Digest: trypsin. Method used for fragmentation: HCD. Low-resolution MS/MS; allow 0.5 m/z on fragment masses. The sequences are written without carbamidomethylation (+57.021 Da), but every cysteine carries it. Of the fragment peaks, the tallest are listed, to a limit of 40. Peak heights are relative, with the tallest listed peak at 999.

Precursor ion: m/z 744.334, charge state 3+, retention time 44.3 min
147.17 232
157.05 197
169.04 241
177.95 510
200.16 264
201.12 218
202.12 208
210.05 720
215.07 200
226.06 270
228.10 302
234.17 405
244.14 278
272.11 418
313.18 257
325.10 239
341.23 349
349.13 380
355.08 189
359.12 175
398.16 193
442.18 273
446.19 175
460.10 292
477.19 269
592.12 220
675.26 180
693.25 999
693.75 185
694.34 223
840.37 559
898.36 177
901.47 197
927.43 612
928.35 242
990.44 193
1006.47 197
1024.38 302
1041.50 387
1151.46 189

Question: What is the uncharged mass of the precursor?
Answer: First m/z − 1.00728, then × 3: 2229.980 Da.

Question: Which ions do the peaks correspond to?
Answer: 147.17 y1 | 234.17 y2 | 349.13 y3 | 477.19 y4 | 592.12 y5 | 693.25 y6 | 840.37 y7 | 927.43 y8 | 1041.50 y9 | 215.07 b2 | 272.11 b3 | 460.10 y4-NH3 | 675.26 y6-H2O | 1024.38 y9-NH3 | 1151.46 y10-H2O | 898.36 b9-NH3 | 990.44 b18-H2O++ | 244.14 a3 | 928.35 y8 13C

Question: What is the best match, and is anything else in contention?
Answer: VDGVTQNSNFQNSFTDQDSK (high)

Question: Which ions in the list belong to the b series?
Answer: b2 and b3.

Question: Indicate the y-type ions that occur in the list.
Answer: y1, y2, y3, y4, y5, y6, y7, y8 and y9.

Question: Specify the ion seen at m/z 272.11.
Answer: m/z 272.11 is b3: the first 3 residues (VDG), charge 1+.

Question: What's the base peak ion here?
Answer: m/z 693.25 = y6; the last 6 residues (TDQDSK), charge 1+.